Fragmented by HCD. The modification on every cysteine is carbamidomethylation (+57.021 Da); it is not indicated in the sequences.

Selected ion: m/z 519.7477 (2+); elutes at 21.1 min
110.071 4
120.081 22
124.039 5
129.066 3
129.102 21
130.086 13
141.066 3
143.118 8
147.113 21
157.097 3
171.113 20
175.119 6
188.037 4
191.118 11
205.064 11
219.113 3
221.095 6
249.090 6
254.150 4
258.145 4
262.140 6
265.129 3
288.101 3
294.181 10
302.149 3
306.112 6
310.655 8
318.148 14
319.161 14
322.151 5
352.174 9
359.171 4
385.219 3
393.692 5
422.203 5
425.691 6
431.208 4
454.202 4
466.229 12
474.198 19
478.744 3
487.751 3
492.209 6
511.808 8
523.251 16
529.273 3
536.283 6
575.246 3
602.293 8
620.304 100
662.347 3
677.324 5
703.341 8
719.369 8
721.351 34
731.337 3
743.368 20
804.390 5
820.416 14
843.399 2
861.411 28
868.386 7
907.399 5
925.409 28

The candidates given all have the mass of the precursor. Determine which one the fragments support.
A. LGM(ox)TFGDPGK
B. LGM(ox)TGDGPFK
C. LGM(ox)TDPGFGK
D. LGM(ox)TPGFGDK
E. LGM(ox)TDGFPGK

D; LGM(ox)TPGFGDK. Looking at matched b and y ions, we get 8 for A, 9 for B, 8 for C, 12 for D and 8 for E.

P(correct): 99%
Fragment ions:
147.11 → y1
262.14 → y2
319.16 → y3
466.23 → y4
523.25 → y5
620.30 → y6
310.66 → y6++
721.35 → y7
868.39 → y8
925.41 → y9
171.11 → b2
318.15 → b3
129.10 → y1-H2O
130.09 → y1-NH3
602.29 → y6-H2O
703.34 → y7-H2O
352.17 → y7-H2O++
804.39 → y8-CH4SO
425.69 → y8-H2O++
861.41 → y9-CH4SO
907.40 → y9-H2O
454.20 → y9-H2O++
254.15 → b3-CH4SO
143.12 → a2
487.75 → p-CH4SO++
205.06 → int(GM(ox))
221.10 → int(M(ox)T-CO)
249.09 → int(M(ox)T)
288.10 → int(GM(ox)T-H2O)
302.15 → int(PGF)
306.11 → int(GM(ox)T)
359.17 → int(PGFG)
474.20 → int(PGFGD)
120.08 → imm(F)